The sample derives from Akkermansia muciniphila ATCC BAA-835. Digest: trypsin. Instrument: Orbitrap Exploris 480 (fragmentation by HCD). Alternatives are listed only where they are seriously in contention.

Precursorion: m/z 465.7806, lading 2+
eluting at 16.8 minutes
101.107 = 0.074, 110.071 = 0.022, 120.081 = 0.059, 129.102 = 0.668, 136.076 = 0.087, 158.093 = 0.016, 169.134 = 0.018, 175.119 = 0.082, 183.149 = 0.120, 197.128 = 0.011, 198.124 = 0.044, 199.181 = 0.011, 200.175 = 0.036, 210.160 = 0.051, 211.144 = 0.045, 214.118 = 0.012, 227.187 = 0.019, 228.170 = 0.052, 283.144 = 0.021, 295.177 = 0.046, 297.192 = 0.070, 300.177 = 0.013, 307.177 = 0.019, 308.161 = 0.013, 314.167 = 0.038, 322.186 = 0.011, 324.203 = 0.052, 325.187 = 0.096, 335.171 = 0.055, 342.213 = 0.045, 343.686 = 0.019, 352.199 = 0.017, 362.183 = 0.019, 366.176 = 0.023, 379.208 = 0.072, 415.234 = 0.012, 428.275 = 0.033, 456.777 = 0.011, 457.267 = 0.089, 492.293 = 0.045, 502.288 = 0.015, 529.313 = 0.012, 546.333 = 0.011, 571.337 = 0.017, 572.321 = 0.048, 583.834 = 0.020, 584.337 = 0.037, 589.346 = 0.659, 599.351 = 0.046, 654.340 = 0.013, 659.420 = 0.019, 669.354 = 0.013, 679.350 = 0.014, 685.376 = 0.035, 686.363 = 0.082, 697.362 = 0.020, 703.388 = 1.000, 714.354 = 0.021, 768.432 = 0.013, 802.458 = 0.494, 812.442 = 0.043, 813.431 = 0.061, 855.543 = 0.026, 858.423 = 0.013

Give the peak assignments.
y1	175.12
y2	322.19
y3	379.21
y4	492.29
y5	589.35
y5^2+	295.18
y6	703.39
y6^2+	352.20
y7	802.46
b2	228.17
b3	342.21
y1-17	158.09
y3-17	362.18
y5-17	572.32
y6-17	686.36
y6-17^2+	343.69
b2-18	210.16
b2-17	211.14
b3-18	324.20
b3-17	325.19
a1	101.11
a2	200.18
prec-18^2+	456.78
prec-17^2+	457.27
int VN	214.12
int PIGF	415.23
imm F	120.08

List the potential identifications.
KVNPIGFR [0.99]

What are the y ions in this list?
y1, y2, y3, y4, y5, y6 and y7.

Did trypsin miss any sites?
No cut occurred after K1, so the count is 1.

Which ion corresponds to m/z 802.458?
mz=802.458; ion=y7; description=the last 7 residues (VNPIGFR), charge 1+